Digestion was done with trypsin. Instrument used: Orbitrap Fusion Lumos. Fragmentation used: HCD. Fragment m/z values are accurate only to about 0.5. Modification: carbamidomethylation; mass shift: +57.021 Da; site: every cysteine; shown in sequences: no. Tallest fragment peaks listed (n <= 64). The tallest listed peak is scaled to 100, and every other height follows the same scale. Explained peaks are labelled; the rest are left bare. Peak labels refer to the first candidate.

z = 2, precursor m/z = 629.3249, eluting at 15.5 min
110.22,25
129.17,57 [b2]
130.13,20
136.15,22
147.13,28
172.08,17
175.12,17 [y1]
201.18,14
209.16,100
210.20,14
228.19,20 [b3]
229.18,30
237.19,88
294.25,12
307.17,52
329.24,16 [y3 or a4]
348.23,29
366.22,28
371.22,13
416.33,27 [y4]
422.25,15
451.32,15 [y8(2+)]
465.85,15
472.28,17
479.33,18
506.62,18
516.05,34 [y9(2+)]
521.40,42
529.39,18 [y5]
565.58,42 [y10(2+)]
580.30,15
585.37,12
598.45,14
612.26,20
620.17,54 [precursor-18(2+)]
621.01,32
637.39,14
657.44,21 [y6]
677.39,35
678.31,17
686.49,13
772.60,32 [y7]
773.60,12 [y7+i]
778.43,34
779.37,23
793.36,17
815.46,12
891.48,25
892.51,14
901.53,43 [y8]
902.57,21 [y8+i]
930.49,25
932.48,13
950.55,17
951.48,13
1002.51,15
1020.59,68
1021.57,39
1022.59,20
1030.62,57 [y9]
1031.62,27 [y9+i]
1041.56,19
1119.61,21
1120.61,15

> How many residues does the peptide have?
Number of residues: 12.

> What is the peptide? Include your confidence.
1. GAVEEDKISGPR (0.99)

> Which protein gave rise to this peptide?
non-specific serine/threonine protein kinase (A0A913XI92), residues 394 to 405; number of other genes with the same peptide: 4.

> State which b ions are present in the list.
b2 and b3.